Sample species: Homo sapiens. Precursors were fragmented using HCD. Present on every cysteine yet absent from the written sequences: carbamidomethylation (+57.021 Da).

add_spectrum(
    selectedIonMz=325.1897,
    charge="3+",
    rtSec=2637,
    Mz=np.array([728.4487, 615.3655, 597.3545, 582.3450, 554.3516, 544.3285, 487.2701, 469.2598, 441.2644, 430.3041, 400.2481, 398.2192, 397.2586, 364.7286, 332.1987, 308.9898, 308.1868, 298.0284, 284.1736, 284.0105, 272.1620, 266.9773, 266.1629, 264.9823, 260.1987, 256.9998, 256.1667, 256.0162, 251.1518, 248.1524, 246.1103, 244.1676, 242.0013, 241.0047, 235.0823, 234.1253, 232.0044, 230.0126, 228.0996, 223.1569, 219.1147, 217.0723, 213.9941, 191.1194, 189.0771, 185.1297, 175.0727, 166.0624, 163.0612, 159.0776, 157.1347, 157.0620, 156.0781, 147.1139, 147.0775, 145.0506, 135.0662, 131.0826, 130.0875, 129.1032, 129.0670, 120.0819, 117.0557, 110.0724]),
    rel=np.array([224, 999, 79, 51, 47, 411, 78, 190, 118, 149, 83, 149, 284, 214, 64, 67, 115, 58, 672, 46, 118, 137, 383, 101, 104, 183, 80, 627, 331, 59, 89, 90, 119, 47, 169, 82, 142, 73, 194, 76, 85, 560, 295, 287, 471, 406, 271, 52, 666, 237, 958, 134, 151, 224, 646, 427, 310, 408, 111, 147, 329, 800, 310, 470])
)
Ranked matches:
- SSALAFLHK [firm, 99%]
Mods: none
Chemical formula: C45H72N12O12
Calculated mass: 972.5393 Da
Precursor mass error: +8.2 ppm
Cleavages seen: 7 of 8
Protein: Serine/threonine-protein kinase PDIK1L (PDIK1L, Q8N165)
Position in protein: 149-157
Organism: Homo sapiens
Neutral mass: 972.547 Da
Residues whose order the peaks leave open: none
Fragment assignments:
m/z 615.3655: y5
m/z 120.0819: imm F
m/z 284.1736: y2
m/z 147.0775: a2
m/z 110.0724: imm H
m/z 544.3285: y4
m/z 266.1629: y2-H2O
m/z 397.2586: y3
m/z 175.0727: b2
m/z 728.4487: y6
m/z 147.1139: y1
m/z 364.7286: y6 2+
m/z 228.0996: b3-H2O
m/z 469.2598: int AFLH
m/z 398.2192: int FLH
m/z 129.1032: y1-H2O
m/z 157.0620: b2-H2O
m/z 272.1620: int SAL
m/z 308.1868: y5 2+
m/z 130.0875: y1-NH3
m/z 246.1103: b3
m/z 400.2481: y7 2+
m/z 256.1667: int ALA
m/z 332.1987: int LAF